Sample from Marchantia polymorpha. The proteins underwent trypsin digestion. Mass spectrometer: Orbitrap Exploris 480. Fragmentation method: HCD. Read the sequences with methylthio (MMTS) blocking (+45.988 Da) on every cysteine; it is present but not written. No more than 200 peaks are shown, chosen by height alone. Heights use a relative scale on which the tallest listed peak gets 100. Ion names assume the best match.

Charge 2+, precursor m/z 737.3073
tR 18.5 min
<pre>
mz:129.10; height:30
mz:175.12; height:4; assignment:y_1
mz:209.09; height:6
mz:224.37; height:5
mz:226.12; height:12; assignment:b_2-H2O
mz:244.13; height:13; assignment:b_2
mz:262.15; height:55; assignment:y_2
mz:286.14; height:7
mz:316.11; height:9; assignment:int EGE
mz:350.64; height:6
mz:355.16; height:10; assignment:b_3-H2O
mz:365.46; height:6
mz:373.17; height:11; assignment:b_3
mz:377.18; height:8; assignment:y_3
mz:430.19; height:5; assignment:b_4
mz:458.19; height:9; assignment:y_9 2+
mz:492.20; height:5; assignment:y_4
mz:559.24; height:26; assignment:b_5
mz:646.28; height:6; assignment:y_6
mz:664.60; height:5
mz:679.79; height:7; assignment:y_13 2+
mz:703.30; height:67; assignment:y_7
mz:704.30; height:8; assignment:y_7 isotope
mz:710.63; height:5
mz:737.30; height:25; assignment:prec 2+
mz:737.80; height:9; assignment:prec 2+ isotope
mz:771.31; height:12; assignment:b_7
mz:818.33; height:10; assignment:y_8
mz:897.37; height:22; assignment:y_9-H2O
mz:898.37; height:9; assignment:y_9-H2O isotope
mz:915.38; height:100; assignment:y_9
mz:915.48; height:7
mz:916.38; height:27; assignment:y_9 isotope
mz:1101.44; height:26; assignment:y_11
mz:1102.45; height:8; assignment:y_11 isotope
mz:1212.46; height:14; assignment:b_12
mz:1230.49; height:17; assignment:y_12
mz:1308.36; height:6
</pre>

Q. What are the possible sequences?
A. DKEGEPN[Deamidated]GGPDDSR [very high, 99%]

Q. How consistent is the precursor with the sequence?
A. The expected m/z is 737.3080, making the error -1.0 ppm.